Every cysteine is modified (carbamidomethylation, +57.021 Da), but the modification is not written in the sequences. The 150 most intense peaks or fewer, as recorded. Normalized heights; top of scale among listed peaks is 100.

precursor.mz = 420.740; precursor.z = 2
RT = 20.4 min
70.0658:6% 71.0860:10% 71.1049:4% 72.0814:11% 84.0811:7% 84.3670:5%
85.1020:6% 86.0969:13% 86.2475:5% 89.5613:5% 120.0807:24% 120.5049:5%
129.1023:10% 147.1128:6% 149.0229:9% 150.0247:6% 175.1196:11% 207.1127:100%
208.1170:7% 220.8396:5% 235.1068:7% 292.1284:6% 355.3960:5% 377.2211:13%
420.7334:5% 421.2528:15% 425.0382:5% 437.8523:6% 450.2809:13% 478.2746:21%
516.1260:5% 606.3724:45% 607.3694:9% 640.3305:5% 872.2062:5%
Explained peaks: 147.1128 -> y1+, 450.2809 -> y3+, 606.3724 -> y5+, 377.2211 -> y6++, 235.1068 -> b2+, 292.1284 -> b3+, 129.1023 -> y1-H2O+, 207.1127 -> a2+, 72.0814 -> imm. V, 84.0811 -> imm. K-NH3, 120.0807 -> imm. F, 208.1170 -> a2+ isotope
Possible sequences:
  SFGVFRK [very likely, 95%]
PTMs: none
Chemical formula: C40H61N11O9
Theoretical neutral mass: 839.4654 Da
Cleavages seen: 5 of 6
Source protein: Cupin type-2 domain-containing protein (ASPBRDRAFT_40727, A0A1L9UN04)
Organism: Aspergillus brasiliensis
Observed mass: 839.465 Da

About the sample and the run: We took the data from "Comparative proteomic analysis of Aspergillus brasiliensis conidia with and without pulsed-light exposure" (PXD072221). Sample origin: Aspergillus brasiliensis CBS 101740. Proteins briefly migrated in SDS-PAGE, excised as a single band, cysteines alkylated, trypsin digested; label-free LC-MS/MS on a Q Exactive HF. Sample conditions: strain: CBS 101740; material: conidia; treatment: pulsed light; dose: 1.24 J/cm2. The protein sample was treated with trypsin for digestion. Spectra were acquired on Q Exactive HF.